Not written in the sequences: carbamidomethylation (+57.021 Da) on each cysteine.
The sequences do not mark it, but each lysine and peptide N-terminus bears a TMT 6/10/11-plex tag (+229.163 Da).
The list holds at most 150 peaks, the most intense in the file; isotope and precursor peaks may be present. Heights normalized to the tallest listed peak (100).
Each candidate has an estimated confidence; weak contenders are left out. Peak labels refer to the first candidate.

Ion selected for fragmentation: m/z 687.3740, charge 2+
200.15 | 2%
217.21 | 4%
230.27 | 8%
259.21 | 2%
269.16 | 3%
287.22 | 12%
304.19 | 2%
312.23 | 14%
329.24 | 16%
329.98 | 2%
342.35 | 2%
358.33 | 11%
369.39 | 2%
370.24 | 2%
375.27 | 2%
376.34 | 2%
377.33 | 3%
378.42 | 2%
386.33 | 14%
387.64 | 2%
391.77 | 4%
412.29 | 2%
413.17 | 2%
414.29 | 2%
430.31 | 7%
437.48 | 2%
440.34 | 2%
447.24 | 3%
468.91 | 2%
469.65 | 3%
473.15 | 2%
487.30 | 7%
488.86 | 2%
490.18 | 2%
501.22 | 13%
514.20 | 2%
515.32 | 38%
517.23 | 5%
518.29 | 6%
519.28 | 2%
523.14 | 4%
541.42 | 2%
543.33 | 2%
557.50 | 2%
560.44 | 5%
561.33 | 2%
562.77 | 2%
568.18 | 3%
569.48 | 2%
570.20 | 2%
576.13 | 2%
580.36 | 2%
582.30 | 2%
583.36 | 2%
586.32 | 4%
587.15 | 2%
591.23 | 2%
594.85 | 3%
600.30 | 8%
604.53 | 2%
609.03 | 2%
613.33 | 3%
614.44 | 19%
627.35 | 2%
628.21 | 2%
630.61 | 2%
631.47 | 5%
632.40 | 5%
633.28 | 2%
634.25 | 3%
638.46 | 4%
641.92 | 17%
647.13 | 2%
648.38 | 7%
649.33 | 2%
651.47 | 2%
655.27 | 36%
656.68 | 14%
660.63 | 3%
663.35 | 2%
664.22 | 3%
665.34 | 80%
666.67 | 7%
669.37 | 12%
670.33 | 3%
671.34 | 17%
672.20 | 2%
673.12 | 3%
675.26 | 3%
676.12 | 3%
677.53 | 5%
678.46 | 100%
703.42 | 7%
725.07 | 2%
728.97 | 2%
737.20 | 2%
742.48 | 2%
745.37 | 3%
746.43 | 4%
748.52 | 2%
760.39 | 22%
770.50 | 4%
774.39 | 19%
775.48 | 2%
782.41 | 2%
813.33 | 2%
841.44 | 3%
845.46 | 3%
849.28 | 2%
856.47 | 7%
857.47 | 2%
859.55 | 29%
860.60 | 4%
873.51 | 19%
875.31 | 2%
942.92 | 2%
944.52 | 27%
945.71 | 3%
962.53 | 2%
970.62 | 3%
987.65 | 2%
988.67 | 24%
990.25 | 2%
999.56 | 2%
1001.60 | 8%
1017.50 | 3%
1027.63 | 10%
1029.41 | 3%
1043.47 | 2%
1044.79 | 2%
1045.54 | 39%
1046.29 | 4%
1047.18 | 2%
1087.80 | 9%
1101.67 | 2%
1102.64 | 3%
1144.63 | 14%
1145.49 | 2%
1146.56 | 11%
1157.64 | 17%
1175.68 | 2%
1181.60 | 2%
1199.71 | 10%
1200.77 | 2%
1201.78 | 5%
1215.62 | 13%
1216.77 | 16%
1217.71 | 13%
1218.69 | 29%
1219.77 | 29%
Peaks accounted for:
678.46	parent-H2O^2
1045.54	b8
515.32	b3
859.55	y8
944.52	b7
988.67	y9
760.39	y7
873.51	b6
614.44	b4
774.39	b5
329.24	y3
312.23	y3-NH3
386.33	b2
501.22	y5
287.22	b1
358.33	a2
1199.71	b10
1027.63	b8-H2O
600.30	y6
487.30	a3
430.31	y4
860.60	y8 13C
746.43	a5
841.44	y8-H2O
945.71	b7 13C
259.21	a1
412.29	y4-H2O
1200.77	b10 13C
775.48	b5 13C
Peptide call: GVEVCVATPGR (99%)
Chemical formula: C55[13C]4H101N16[15N]O18S; Monoisotopic mass: 1372.7336 Da; Precursor mass error: -0.1 ppm; Explained intensity: 44%; Bond coverage: 9 of 10; Protein: RNA helicase (PAPYR_6959, A0ABQ8UH38); Position in protein: 517-527

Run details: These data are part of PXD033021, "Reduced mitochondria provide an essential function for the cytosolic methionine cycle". The sample derives from Paratrimastix pyriformis. Conditions of this sample: material: cells; tmt channels: differential centrifugation subcellular fractions (LOPIT). Protein digestion was performed with trypsin. The instrument was Orbitrap Fusion, and the fragmentation method was CID. Fragments were measured at unit resolution, so match them within 0.5 m/z.